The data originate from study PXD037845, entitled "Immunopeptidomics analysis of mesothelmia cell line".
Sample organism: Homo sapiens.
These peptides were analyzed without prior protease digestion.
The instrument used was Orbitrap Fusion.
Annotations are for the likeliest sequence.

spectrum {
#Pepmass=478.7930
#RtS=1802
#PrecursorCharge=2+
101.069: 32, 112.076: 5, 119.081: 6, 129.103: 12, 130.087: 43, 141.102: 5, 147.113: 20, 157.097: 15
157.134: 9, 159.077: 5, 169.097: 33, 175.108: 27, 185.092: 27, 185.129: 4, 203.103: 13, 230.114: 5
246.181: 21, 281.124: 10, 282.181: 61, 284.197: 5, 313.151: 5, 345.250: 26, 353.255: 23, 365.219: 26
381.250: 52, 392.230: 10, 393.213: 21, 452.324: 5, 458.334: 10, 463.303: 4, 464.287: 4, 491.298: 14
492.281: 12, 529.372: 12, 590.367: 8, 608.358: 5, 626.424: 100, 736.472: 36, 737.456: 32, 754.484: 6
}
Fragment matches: y1 (147.11), y2 (246.18), y3 (345.25), y4 (458.33), y5 (529.37), y6 (626.42), y7 (754.48), b2 (203.10), y1-H2O (129.10), y1-NH3 (130.09), y7-NH3 (737.46), b2-H2O (185.09), b3-H2O (313.15), a2 (175.11), internal PA-CO (141.10), internal AI-CO (157.13), internal PA (169.10), internal AI (185.13), internal TQ (230.11), internal PAI (282.18), internal AIV (284.20), internal PAIV (381.25)
Peptide: TTQPAIVVK, 99%
Precursor mass error: +1.3 ppm
Intensity explained: 69%
Protein match: F-box only protein 2 (FBXO2, Q9UK22)
Protein positions: 196-204
Protein's organism: Homo sapiens
Measured neutral mass: 955.571 Da